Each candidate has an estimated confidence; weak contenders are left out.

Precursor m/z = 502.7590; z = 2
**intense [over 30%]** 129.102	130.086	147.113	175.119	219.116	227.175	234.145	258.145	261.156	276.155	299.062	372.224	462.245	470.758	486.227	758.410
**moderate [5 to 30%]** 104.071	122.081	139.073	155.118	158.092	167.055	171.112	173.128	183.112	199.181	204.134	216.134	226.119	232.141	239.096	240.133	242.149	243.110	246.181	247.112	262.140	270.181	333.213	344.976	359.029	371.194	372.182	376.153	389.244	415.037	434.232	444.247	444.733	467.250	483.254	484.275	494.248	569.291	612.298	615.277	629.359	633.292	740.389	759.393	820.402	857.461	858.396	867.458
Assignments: y1 at 147.113, y3 at 372.224, y5 at 629.359, y6 at 758.410, y7 at 857.461, b2 at 247.112, b3 at 376.153, b5 at 633.292, b7 at 858.396, y1-H2O at 129.102, y1-NH3 at 130.086, y2-NH3 at 258.145, y4-H2O at 483.254, y6-H2O at 740.389, y6-NH3++ at 371.194, b2-CH4SO at 183.112, b5-CH4SO at 569.291, b5-H2O at 615.277, a2 at 219.116, parent-CH4SO++ at 470.758, parent-NH3++ at 494.248
Best candidate: M[Oxidation]VEKEPQK
Match probability: 99%
Modified residues: oxidation on M1
Elemental formula: C42H73N11O15S
Calculated monoisotopic mass: 1003.5008 Da
Precursor mass error: +2.6 ppm
Observed mass: 1003.503 Da
Residues the ladder does not order: K4-E5, P6-Q7

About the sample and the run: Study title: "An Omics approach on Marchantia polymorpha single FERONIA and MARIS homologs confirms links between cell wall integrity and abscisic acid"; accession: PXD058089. Derived from Marchantia polymorpha. Conditions of this sample: run type: fraction series; material: thallus with rhizoids; pooled conditions: Tak-1, Tak-2, Mpfer-1, Mpmri-1; extract: strong cation exchange fractionation; fraction: SCX fraction 6. Protein cleavage by trypsin. Run on Q Exactive Plus, fragmented with HCD.